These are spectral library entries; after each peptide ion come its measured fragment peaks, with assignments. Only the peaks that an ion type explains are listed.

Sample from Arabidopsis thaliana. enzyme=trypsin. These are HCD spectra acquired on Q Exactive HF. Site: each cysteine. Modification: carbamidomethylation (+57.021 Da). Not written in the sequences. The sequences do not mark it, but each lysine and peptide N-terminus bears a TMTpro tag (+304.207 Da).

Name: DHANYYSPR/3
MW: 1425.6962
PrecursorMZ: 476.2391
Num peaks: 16
110.072 220 Imm-H
112.087 90 Imm-R-NH3
136.076 106 Imm-Y
158.093 118 y1-NH3
175.119 999 y1
255.145 56 y2-NH3
279.154 88 b2++
305.214 50 whole tag
314.672 23 b3++
359.204 27 y3
420.241 171 b1
522.267 31 y4
557.300 39 b2
685.331 31 y5
799.374 40 y6
870.410 25 y7
Conf.: 0.99

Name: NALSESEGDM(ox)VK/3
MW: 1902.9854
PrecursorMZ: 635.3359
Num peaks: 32
102.055 178 Imm-E
189.087 69 internal SE-CO
199.071 126 internal SE-H2O
217.082 147 internal SE
256.093 44 internal SEG-H2O
263.069 70 internal DM(ox)
274.103 26 internal SEG
305.214 81 whole tag
320.091 116 internal GDM(ox)
389.130 53 internal SEGD
419.257 181 b1
451.319 999 y1
462.299 60 a2
490.294 513 b2
550.388 363 y2
575.383 70 a3
603.378 489 b3
633.425 77 y3-CH4SO
672.399 140 b4-H2O
690.410 223 b4
697.424 46 y3
748.453 34 y4-CH4SO
791.457 54 a5
801.442 58 b5-H2O
805.473 88 y5-CH4SO
819.452 230 b5
869.472 49 y5
888.473 80 b6-H2O
906.484 100 b6
1017.513 26 b7-H2O
1035.526 52 b7
1207.576 49 b9
Conf.: 0.99

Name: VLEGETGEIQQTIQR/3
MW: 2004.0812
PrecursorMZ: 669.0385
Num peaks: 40
101.072 200 Imm-Q
102.056 681 Imm-E
141.066 95 internal TG-H2O
159.077 271 internal TG
169.061 80 internal EG-H2O
175.119 639 y1
187.072 451 internal EG
197.129 75 internal TI-H2O
215.139 93 internal TI
242.150 138 internal IQ
257.125 72 internal QQ
270.109 248 internal GET-H2O
286.151 229 y2-NH3
288.119 379 internal GET
303.178 352 y2
305.215 217 whole tag
376.288 201 a1
378.212 141 y6-H2O++
404.283 959 b1
416.262 254 y3
517.309 434 y4
517.367 750 b2
618.417 86 a3
627.357 114 y5-H2O
628.343 141 y5-NH3
645.367 546 y5
646.415 749 b3
703.431 543 b4
755.417 148 y6-H2O
756.401 310 y6-NH3
773.427 999 y6
804.481 165 a5
832.474 654 b5
886.511 490 y7
933.522 124 b6
990.542 145 b7
1015.552 140 y8
1072.576 314 y9
1091.589 73 a8
1119.588 374 b8
Conf.: 0.90

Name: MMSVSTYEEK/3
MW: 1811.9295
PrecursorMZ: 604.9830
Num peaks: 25
102.056 105 Imm-E
104.053 96 Imm-M
136.076 999 Imm-Y
237.124 146 internal TY-CO
265.119 113 internal TY
293.113 76 internal YE
305.214 315 whole tag
408.260 53 a1
436.255 294 b1
451.320 643 y1
562.354 88 y2-H2O
567.296 307 b2
580.363 361 y2
626.333 57 a3
636.317 295 b3-H2O
654.328 566 b3
691.395 85 y3-H2O
709.406 223 y3
725.401 71 a4
735.385 66 b4-H2O
753.396 175 b4
822.418 155 b5-H2O
840.427 83 b5
872.469 47 y4
923.464 127 b6-H2O
Conf.: 0.99

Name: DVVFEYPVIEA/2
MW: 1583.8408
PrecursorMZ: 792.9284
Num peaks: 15
120.081 320 Imm-F
136.076 833 Imm-Y
169.133 335 internal PV-CO
197.128 493 internal PV
201.087 318 y2-H2O
215.139 215 internal IE-CO
219.098 89 y2
243.134 222 internal IE
277.117 116 internal FE
420.239 315 b1
519.309 236 b2
618.378 681 b3
737.453 120 a4
765.448 410 b4
894.487 999 b5
Conf.: 0.99